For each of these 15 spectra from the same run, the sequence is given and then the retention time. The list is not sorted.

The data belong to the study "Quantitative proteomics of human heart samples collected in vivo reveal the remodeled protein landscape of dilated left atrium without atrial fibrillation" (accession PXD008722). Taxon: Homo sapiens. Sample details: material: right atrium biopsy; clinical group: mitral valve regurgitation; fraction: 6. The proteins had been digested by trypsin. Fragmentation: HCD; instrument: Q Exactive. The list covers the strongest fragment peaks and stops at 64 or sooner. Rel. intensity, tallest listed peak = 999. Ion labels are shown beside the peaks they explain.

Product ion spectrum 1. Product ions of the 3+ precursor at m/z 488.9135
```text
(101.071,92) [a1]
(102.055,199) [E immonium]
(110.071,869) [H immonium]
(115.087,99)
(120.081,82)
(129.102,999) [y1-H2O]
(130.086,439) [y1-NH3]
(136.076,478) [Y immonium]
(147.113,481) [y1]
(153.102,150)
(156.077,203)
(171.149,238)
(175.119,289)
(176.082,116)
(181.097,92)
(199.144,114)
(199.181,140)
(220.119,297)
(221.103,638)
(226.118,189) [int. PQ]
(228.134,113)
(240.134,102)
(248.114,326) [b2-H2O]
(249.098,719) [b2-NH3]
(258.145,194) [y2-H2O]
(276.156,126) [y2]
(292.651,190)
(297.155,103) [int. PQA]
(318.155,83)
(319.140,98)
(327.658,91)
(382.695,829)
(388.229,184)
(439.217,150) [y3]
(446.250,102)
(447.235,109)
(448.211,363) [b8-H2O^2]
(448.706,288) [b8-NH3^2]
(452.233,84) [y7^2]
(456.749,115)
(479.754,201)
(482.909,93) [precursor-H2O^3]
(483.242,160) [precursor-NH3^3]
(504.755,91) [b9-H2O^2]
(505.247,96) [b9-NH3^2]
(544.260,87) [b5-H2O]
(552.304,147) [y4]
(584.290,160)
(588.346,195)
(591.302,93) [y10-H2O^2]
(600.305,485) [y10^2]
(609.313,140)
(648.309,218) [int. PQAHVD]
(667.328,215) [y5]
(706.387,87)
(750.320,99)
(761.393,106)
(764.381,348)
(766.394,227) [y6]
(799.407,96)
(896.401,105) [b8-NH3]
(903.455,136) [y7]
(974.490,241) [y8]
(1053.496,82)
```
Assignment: QHPQAHVDIYEK
Confidence in the match: 0.99
Elution time: 14.5 minutes

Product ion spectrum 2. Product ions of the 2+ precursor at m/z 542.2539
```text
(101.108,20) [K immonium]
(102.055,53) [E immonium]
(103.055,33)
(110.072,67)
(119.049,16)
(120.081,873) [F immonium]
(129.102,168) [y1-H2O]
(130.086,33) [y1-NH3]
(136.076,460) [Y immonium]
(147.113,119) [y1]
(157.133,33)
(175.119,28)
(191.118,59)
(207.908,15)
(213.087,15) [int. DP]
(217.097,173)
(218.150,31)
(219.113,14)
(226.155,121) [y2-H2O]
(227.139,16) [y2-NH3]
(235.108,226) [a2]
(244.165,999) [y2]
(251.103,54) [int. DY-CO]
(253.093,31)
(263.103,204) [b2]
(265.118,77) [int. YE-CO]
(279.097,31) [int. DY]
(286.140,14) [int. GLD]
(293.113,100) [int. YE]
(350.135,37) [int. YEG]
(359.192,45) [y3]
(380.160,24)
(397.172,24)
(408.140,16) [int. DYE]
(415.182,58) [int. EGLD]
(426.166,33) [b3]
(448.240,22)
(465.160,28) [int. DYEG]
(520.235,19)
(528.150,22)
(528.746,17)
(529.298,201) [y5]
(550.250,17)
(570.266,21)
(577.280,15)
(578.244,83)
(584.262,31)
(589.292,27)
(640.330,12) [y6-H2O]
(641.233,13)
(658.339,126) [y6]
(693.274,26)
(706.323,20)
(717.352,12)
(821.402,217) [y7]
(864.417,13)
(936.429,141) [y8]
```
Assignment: FDYEGLDPK
Confidence in the match: 0.99
Elution time: 33.6 minutes

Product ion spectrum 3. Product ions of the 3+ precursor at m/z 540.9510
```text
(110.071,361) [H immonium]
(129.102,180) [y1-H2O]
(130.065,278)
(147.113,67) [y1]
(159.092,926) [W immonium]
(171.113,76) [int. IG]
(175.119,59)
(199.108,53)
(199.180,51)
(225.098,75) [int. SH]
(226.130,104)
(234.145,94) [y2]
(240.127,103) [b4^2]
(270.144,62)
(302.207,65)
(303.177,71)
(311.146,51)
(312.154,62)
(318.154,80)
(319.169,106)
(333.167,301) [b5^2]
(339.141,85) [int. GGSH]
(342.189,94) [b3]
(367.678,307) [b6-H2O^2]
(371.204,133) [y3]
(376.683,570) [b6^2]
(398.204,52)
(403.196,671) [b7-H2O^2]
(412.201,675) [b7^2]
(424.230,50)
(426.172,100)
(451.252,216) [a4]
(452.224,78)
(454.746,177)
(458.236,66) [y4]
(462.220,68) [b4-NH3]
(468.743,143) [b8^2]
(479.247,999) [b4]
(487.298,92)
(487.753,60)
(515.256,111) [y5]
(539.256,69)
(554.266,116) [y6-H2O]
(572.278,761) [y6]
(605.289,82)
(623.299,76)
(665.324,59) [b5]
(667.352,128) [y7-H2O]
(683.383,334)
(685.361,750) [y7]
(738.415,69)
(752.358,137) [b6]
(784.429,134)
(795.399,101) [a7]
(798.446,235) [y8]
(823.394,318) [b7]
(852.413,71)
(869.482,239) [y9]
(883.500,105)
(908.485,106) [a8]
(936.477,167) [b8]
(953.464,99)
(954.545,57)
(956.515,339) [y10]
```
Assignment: RANHWSAIIGGSHSK
Confidence in the match: 0.99
Elution time: 15.9 minutes

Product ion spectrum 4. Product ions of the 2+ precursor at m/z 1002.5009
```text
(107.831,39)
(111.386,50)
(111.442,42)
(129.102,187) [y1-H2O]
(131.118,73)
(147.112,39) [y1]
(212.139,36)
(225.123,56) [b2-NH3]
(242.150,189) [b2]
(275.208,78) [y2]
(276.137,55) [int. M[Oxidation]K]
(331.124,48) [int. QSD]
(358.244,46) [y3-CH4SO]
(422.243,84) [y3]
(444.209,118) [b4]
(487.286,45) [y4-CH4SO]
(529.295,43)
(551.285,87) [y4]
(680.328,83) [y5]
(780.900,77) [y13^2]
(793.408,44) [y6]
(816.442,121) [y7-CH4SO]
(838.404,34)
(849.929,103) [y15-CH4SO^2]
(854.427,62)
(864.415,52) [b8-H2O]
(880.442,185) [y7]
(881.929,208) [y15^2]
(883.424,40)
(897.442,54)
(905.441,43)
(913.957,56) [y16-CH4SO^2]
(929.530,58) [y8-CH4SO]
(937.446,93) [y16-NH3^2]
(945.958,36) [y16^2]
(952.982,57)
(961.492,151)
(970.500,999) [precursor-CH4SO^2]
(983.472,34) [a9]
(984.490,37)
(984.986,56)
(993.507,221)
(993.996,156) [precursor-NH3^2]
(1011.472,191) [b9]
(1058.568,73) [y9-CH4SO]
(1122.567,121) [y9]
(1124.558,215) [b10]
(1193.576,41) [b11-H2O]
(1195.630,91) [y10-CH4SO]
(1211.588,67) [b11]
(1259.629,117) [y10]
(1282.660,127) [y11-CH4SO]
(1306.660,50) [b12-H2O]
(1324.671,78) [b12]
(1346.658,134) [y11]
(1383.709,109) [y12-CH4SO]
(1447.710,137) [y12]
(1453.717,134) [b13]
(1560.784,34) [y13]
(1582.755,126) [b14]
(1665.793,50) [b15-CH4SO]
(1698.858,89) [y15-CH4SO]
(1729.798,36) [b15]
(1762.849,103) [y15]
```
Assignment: IQSDLTSHEISLEEM[Oxidation]KK
Confidence in the match: 0.99
Elution time: 26.1 minutes

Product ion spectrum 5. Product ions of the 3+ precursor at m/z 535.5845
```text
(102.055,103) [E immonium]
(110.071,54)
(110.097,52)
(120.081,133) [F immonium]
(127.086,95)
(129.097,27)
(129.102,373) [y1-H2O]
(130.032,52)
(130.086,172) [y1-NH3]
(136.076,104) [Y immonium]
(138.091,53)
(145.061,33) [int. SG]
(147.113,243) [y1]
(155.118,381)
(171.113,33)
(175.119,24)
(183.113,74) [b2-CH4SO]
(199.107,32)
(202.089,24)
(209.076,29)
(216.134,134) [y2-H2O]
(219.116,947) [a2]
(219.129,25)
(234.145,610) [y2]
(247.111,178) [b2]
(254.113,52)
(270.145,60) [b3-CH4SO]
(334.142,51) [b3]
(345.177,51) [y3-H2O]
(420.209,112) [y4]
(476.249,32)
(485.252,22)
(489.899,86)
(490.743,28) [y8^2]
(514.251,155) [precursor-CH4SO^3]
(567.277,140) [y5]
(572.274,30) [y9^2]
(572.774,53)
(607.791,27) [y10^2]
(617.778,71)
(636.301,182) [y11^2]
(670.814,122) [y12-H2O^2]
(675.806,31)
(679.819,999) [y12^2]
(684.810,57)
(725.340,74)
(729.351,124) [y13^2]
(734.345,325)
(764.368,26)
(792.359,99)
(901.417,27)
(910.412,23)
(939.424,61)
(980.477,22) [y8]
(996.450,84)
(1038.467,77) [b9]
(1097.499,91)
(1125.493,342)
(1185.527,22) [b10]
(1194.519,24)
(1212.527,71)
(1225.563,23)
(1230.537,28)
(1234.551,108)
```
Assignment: M[Oxidation]VSGAYRQEFGESK
Confidence in the match: 0.99
Elution time: 18.1 minutes

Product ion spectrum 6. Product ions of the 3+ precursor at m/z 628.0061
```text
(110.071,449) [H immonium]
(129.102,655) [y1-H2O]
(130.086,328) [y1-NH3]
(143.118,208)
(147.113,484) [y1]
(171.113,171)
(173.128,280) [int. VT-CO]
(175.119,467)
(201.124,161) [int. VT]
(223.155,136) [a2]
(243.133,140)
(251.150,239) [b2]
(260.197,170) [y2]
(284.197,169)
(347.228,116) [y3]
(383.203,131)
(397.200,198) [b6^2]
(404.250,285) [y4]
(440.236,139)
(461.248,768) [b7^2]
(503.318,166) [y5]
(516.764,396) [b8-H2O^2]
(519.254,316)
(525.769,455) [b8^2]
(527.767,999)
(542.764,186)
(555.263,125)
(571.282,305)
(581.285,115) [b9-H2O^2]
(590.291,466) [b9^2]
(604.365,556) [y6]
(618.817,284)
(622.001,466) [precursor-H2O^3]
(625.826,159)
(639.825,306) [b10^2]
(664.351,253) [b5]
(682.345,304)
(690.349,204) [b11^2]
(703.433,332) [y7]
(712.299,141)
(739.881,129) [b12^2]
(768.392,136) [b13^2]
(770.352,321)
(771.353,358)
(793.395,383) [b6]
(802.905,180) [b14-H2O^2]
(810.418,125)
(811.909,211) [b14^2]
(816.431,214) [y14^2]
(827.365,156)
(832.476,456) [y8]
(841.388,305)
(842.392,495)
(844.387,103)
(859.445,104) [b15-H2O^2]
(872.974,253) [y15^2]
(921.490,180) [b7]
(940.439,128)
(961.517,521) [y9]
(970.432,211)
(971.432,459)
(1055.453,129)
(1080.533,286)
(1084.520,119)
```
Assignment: HLRQEEKEEVTVGSLK
Confidence in the match: 0.99
Elution time: 16.9 minutes

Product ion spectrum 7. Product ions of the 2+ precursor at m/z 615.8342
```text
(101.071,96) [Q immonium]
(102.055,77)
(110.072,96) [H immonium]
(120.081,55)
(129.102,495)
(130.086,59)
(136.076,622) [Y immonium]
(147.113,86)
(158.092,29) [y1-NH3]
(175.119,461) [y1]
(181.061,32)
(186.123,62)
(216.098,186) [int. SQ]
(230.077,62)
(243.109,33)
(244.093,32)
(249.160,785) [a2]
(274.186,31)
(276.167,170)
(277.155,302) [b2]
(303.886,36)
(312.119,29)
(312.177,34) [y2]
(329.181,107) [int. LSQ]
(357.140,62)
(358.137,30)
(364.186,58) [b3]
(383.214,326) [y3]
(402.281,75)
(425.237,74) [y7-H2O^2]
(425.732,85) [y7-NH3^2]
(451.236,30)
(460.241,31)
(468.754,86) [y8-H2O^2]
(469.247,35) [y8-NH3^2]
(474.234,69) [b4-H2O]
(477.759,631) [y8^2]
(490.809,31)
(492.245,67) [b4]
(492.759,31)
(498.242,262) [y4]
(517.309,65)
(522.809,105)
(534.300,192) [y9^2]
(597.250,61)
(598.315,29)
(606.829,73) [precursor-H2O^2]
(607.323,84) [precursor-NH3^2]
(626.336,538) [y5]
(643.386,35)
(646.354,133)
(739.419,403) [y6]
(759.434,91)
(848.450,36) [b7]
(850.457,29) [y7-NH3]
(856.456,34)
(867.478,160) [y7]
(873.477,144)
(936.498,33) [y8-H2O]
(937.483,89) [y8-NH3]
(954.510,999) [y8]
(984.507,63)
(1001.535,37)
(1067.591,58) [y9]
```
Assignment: YLSQLKDAHR
Confidence in the match: 0.99
Elution time: 14.2 minutes

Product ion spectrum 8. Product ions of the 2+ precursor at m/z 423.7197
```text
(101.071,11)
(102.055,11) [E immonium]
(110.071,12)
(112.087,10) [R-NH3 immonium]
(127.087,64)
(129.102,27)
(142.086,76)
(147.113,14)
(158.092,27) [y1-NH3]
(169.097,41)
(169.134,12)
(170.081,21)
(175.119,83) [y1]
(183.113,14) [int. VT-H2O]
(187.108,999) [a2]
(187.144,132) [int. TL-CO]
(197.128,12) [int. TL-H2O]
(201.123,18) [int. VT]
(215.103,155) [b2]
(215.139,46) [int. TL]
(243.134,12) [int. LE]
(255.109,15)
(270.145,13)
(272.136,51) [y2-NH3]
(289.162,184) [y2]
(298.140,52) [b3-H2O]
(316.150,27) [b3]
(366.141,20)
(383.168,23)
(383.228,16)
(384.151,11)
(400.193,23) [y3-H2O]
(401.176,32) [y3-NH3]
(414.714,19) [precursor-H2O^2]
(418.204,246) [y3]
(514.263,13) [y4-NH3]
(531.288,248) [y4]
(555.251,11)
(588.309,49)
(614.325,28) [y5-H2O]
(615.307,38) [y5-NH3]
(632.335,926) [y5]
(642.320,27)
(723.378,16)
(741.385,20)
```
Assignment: DVTLENR
Confidence in the match: 0.99
Elution time: 14.8 minutes

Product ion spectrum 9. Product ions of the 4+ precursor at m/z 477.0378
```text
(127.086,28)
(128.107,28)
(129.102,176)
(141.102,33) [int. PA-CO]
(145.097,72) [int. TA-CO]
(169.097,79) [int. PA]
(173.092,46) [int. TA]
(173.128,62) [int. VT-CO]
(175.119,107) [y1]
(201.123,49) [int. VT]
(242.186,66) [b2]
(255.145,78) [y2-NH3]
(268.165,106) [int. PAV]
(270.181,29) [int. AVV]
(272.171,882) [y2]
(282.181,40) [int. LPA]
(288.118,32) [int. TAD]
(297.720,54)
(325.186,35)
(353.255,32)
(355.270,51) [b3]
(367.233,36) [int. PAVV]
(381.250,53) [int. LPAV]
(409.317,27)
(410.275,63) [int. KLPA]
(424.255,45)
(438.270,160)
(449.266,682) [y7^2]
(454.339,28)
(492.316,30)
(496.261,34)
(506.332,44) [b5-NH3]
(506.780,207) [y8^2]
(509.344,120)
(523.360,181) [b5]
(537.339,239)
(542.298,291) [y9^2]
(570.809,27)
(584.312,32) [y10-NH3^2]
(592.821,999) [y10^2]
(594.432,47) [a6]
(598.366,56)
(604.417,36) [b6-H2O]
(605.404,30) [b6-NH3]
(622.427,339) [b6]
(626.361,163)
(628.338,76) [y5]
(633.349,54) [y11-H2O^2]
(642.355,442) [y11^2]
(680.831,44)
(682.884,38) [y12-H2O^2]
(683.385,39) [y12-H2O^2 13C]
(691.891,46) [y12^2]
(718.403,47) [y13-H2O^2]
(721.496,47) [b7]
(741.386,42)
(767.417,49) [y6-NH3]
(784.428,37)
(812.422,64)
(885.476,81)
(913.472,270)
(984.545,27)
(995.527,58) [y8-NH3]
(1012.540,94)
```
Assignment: LKLPAVVTADLRLNEPR
Confidence in the match: 0.98
Elution time: 46.7 minutes

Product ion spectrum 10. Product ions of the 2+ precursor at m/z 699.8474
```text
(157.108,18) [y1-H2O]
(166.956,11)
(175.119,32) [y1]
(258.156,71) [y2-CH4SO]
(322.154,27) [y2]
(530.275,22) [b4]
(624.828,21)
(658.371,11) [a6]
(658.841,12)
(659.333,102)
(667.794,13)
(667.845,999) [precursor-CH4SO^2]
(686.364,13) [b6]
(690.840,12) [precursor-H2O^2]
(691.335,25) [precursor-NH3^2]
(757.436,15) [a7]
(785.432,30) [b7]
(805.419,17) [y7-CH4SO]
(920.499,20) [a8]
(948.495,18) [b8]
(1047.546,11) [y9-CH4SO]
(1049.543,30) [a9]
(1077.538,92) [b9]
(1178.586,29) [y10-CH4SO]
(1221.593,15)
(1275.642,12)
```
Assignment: RMIEGVVYEM[Oxidation]R
Confidence in the match: 0.99
Elution time: 23.9 minutes

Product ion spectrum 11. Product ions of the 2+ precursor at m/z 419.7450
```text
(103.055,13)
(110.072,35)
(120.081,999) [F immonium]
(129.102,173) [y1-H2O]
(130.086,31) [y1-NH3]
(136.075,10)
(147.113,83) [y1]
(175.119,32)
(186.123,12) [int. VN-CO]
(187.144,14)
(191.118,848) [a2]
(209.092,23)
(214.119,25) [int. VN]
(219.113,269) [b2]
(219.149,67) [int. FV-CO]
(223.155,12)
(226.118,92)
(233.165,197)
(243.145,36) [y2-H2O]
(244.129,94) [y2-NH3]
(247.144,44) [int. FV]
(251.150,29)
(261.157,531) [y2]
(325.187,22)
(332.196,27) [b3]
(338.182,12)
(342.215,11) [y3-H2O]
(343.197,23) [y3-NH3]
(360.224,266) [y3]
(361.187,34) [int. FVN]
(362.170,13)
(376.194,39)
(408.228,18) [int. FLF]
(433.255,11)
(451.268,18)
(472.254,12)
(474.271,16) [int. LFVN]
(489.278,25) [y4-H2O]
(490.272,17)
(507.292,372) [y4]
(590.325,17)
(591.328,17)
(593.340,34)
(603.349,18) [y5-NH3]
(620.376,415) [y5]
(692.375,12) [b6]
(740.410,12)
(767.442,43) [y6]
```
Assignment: AFLFVNK
Confidence in the match: 0.99
Elution time: 36.6 minutes

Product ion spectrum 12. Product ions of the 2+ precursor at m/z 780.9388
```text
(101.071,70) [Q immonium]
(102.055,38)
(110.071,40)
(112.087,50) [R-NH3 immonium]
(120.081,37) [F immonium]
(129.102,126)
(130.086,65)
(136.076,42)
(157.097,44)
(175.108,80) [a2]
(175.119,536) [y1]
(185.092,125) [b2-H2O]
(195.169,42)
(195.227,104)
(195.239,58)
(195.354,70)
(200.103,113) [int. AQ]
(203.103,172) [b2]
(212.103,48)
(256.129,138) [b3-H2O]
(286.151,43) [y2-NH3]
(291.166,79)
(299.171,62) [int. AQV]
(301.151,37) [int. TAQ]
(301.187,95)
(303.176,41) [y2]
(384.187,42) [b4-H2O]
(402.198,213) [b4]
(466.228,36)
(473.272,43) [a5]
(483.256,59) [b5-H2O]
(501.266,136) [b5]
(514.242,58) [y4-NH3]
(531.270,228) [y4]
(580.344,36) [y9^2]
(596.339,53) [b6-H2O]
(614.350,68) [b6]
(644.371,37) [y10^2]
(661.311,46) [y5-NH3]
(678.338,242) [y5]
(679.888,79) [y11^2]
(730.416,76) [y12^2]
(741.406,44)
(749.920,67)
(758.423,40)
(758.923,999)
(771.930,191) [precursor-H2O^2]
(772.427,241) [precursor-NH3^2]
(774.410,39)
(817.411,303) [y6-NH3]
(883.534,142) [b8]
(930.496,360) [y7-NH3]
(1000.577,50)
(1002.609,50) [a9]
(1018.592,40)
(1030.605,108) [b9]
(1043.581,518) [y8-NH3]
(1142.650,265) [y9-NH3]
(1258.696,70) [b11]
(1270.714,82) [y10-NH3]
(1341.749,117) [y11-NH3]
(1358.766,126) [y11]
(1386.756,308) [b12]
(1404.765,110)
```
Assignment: TTAQVLIRFPMQR
Confidence in the match: 0.99
Elution time: 41.8 minutes

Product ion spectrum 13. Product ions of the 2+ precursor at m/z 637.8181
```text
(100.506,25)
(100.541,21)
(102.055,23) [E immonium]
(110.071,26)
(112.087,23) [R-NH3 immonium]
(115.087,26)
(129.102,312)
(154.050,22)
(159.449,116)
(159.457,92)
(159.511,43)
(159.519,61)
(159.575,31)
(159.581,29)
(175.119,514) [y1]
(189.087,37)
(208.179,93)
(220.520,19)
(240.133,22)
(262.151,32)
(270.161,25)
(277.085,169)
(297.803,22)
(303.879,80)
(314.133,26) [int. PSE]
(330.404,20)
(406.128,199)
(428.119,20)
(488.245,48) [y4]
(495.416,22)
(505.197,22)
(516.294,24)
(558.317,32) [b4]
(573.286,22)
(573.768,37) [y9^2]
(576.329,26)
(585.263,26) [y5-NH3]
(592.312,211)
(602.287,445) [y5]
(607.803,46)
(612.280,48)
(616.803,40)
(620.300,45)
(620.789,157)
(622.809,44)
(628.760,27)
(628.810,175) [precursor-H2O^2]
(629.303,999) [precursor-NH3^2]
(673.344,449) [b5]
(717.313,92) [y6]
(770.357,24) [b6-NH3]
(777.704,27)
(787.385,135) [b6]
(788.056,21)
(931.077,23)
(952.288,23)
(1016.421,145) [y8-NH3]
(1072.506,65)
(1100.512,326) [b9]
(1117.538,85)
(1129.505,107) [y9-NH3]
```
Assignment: KLC[Carbamidomethyl]RDNPSER
Confidence in the match: 0.99
Elution time: 5.7 minutes

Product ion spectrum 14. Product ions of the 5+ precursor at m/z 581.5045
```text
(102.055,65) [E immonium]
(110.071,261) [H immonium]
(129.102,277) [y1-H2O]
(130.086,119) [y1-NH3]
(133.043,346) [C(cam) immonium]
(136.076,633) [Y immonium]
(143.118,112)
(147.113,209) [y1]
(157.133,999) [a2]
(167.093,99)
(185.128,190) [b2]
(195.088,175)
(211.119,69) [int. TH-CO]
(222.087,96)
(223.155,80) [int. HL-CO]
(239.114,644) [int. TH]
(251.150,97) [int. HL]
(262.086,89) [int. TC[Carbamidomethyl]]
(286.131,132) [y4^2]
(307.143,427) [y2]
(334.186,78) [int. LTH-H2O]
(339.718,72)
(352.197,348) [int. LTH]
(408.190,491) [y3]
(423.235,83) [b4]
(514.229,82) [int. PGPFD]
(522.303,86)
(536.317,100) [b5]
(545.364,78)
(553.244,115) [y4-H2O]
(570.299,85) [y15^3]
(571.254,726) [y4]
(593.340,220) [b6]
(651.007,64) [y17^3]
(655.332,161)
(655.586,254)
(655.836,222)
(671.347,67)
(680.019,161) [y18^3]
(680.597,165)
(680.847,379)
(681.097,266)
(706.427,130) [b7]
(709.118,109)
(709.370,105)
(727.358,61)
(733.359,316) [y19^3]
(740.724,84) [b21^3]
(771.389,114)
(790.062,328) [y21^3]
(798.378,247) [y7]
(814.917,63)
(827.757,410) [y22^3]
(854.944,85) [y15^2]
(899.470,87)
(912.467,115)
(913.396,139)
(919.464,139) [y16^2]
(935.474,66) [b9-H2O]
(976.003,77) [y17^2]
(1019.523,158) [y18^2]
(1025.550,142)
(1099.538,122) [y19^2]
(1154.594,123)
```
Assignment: ALTHLGIC[Carbamidomethyl]SLEIRKPGPFDGGIYTC[Carbamidomethyl]K
Confidence in the match: 0.99
Elution time: 44.7 minutes

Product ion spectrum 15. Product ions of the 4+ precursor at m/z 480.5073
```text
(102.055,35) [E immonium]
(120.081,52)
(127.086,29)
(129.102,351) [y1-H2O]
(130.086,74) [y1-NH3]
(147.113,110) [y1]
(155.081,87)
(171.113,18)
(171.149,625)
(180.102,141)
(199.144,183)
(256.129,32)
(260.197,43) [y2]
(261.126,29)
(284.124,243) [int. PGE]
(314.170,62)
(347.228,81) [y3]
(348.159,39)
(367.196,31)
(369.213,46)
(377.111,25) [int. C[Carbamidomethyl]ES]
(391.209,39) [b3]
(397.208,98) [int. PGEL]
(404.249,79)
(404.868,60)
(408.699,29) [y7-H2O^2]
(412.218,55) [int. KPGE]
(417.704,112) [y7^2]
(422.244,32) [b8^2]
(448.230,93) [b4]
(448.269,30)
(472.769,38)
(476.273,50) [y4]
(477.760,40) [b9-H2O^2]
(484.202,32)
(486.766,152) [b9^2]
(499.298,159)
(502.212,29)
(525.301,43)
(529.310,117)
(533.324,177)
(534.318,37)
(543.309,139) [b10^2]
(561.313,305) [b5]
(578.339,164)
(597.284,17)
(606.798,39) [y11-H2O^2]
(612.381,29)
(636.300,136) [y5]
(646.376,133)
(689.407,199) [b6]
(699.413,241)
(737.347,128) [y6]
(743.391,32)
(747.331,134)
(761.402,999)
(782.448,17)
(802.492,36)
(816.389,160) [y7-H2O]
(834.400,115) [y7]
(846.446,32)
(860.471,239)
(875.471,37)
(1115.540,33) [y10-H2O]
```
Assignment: RYAGLKPGELPTC[Carbamidomethyl]ESLK
Confidence in the match: 0.99
Elution time: 28.7 minutes